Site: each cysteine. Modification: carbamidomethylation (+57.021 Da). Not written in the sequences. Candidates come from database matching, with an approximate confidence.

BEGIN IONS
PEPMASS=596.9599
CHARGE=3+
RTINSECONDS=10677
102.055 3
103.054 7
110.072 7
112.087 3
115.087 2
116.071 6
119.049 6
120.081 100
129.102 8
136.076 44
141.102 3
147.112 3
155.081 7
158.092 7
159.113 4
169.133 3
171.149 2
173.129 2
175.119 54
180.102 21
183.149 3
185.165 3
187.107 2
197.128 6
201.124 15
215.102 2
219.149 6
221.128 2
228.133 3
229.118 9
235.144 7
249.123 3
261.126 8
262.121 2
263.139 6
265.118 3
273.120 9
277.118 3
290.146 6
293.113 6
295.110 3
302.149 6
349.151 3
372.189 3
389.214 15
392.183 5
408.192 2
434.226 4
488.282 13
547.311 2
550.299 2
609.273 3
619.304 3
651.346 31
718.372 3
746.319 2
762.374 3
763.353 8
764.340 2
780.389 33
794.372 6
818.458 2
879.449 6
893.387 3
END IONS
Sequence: LM(+15.99)FNSPGFVEYVVDR
Probability correct: 99%
Other possibilities: none found
Modifications: oxidation on M2; Bonds covered: 10 of 14; Species: Homo sapiens; Residues the ladder does not order: L1-M2, N4-S5, P6-F8
Assignments:
- y1 +R, 175.119
- y2 +D, 290.146
- y3 +V, 389.214
- y4 +V, 488.282
- y5 +Y, 651.346
- y6 +E, 780.389
- y7 +V, 879.449
- b2 +LM(+15.99), 261.126
- b3 +F, 408.192
- b5 +NS, 609.273
- y1-NH3, 158.092
- y2-NH3, 273.120
- y3-NH3, 372.189
- y6-H2O, 762.374
- b2-CH4SO, 197.128
- b7-NH3, 746.319
- b8-NH3, 893.387
- internal PG, 155.081
- internal VD-CO, 187.107
- internal VE-CO, 201.124
- internal VD, 215.102
- internal VE, 229.118
- internal YV-CO, 235.144
- internal FN, 262.121
- internal YV, 263.139
- internal EY-CO, 265.118
- internal EY, 293.113
- internal M(+15.99)F, 295.110
- internal PGF, 302.149
- internal FNS, 349.151
- internal VEY, 392.183
- immonium E, 102.055
- immonium R-NH3, 112.087
- immonium F, 120.081
- immonium Y, 136.076

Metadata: The sample analysed here came from Homo sapiens. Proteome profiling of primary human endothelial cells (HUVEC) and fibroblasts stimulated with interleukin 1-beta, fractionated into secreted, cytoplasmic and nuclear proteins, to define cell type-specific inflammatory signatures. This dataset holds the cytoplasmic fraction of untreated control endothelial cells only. The sample was digested using trypsin. Fragment ions were generated by HCD.